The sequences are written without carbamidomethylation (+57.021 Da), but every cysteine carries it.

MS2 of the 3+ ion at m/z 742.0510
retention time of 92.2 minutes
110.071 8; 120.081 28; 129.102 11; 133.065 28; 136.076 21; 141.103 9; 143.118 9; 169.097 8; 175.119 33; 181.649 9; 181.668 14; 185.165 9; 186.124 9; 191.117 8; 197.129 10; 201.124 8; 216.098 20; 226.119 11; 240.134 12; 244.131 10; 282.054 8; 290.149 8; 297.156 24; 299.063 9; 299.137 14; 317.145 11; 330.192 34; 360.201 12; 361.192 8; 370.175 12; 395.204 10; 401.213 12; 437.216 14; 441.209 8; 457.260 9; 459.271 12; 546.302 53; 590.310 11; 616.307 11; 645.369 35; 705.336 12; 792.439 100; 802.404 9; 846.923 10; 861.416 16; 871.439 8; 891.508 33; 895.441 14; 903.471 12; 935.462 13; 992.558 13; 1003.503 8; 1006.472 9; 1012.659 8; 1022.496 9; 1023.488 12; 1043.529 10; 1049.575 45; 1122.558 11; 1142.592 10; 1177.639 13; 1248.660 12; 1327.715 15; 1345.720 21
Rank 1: SQTAAYGSLPAQGTVFVSVANR
Confidence: confident
Modified residues: none
Molecular formula: C97H154N28O32
Bonds covered: 14 of 21
Protein's organism: Mycobacterium tuberculosis
Neutral mass: 2223.131 Da
Peak annotations: immonium F (120.08), immonium Y (136.08), internal PA-CO (141.10), internal PA (169.10), y(1) (175.12), internal SL (201.12), b(2) (216.10), internal TAA-H2O (226.12), internal TAA (244.13), internal PAQ (297.16), b(3)-H2O (299.14), b(3) (317.15), y(3) (360.20), b(4)-H2O (370.18), b(5)-H2O (441.21), y(4) (459.27), y(5) (546.30), y(6) (645.37), y(7) (792.44), b(9)-H2O (861.42), y(8) (891.51), y(9) (992.56), y(10) (1049.58), y(11) (1177.64), y(12) (1248.66), y(13)-H2O (1327.72), y(13) (1345.72)

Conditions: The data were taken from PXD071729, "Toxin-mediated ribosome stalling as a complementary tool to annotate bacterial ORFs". The sample comes from Mycobacterium tuberculosis H37Rv. Protease: trypsin. Recorded on Orbitrap Eclipse.